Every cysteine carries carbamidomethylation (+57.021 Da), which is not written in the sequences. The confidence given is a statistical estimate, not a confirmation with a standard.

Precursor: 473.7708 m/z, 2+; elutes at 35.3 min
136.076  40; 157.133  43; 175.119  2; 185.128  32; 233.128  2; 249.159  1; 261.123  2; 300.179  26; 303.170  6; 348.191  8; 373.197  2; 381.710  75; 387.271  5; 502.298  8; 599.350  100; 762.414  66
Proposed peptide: AIYPDIVR
Confidence in the match: confident, 99%
Mods: none
Molecular formula: C44H71N11O12
Monoisotopic mass: 945.5284 Da
Explained intensity: 98%
Observed mass: 945.527 Da
What each peak is: 136.076: Y immonium, 157.133: a2, 175.119: y1, 185.128: b2, 233.128: int. YP-CO, 261.123: int. YP, 300.179: y5²⁺, 348.191: b3, 373.197: y6-NH3²⁺, 381.710: y6²⁺, 387.271: y3, 502.298: y4, 599.350: y5, 762.414: y6

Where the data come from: Sample conditions: run type: standard. Fragmentation method: HCD. Origin: chemical peptide synthesis.